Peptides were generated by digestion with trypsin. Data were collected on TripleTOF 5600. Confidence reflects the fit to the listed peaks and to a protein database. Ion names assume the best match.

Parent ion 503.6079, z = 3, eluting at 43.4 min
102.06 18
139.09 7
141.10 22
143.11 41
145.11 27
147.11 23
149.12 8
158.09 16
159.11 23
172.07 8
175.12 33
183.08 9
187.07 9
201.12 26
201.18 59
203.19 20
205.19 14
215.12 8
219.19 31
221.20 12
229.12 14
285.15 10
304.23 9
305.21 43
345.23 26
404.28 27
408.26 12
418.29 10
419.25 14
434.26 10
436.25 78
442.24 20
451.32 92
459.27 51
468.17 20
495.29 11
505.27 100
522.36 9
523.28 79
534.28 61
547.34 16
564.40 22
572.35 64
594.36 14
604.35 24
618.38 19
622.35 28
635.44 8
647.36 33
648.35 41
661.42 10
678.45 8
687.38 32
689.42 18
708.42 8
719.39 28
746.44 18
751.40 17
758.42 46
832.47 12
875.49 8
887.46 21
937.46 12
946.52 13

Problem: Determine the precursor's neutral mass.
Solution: Taking the proton mass 1.00728 off the m/z and then multiplying by 3 gives 1507.802 Da.

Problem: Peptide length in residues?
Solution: 11 residues.

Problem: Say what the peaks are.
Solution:
175.12: y_1 +R
345.23: y_3 +GL
459.27: y_4 +N
572.35: y_5 +I
687.38: y_6 +D
758.42: y_7 +A
887.46: y_8 +E
622.35: b_3 +(+304.21)-MSV
751.40: b_4 +E
937.46: b_6 +AD
158.09: y_1-NH3
442.24: y_4-NH3
505.27: b_2-H2O
604.35: b_3-H2O
408.26: a_1
495.29: a_2
594.36: a_3
172.07: int(NG)
187.07: int(AD)
201.12: int(VE-CO)
229.12: int(VE)
102.06: E immonium
305.21: tag ion

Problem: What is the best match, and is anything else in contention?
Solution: (+304.21)-MSVEADINGLR 0.99

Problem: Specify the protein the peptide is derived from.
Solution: Keratin, type I cytoskeletal 14 (KRT14, P02533), residues 212 to 222; the same sequence is also encoded elsewhere (other genes: 1).